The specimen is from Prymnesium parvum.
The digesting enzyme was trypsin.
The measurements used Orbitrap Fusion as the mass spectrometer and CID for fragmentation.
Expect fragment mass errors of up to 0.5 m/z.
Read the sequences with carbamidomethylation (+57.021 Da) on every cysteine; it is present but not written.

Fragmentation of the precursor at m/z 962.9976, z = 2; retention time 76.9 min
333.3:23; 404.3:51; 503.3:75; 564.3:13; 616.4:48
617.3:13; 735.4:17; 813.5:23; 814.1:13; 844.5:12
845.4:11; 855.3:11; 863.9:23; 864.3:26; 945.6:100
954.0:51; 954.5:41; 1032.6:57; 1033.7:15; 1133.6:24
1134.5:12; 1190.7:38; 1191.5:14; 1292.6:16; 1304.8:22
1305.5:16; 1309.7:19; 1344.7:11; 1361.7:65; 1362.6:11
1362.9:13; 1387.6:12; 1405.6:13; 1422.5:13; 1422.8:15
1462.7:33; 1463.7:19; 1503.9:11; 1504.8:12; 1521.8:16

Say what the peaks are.
333.3,y3+
404.3,y4+
503.3,y5+
616.4,y6+
844.5,y8+
945.6,y9+
1032.6,y10+
1133.6,y11+
1190.7,y12+
1304.8,y13+
1361.7,y14+
1462.7,y15+
813.5,y16++
863.9,y17++
564.3,b5+
735.4,b7+
1309.7,b13+
1422.8,b14+
1521.8,b15+
1344.7,y14-NH3+
1292.6,b13-NH3+
1405.6,b14-NH3+
1503.9,b15-H2O+
1504.8,b15-NH3+
954.0,p-H2O++
617.3,y6+ isotope
1033.7,y10+ isotope
1134.5,y11+ isotope
1191.5,y12+ isotope
1362.6,y14+ isotope
1463.7,y15+ isotope

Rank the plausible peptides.
VVTYTGNGTSTDIIVASAR
Estimated confidence: 99%

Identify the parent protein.
2-isopropylmalate synthase (AB1Y20_001976, A0AB34J9P6), residues 1054 to 1072.

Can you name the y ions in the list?
y3, y4, y5, y6, y8, y9, y10, y11, y12, y13, y14, y15, y16 and y17.

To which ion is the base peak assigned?
At m/z 945.6 the ion is y9+, which denotes the last 9 residues (TDIIVASAR), charge 1+.